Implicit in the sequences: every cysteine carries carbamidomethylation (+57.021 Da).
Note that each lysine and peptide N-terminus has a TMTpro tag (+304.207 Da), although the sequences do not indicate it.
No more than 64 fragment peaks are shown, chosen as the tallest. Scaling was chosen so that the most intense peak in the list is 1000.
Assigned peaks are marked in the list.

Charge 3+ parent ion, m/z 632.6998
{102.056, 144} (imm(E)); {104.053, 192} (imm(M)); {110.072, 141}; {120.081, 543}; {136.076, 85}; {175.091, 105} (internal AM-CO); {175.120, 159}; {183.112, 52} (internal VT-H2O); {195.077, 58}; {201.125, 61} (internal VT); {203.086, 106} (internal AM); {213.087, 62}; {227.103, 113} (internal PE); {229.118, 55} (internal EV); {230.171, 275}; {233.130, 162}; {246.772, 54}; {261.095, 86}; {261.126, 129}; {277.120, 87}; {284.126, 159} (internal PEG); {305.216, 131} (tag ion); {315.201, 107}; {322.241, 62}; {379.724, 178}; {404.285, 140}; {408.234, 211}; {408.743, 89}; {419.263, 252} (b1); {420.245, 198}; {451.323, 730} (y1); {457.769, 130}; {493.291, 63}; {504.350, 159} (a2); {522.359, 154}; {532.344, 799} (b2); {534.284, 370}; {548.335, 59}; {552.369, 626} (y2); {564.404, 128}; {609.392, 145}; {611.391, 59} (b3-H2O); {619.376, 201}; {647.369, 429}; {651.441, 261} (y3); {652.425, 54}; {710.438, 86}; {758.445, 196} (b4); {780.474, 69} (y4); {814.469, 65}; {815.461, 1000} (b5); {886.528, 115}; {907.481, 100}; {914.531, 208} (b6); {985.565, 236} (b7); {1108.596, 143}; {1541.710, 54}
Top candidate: NLPEGVAMEVTK, secure
Modified residues: only the fixed ones; Molecular formula: C71[13C]14H144N16[15N]4O25S; Calculated monoisotopic mass: 1895.0683 Da; Precursor mass error: +4.9 ppm; Backbone bonds with an ion: 10 of 11; Species: Mus musculus; Observed mass: 1895.078 Da; Stretches of unproven order: P3-E4

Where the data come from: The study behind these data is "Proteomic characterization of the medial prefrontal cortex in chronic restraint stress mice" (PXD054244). The biological source of the sample is Mus musculus. Experimental condition: material: medial prefrontal cortex. The protease used was trypsin. The instrument in this experiment was Orbitrap Fusion Lumos.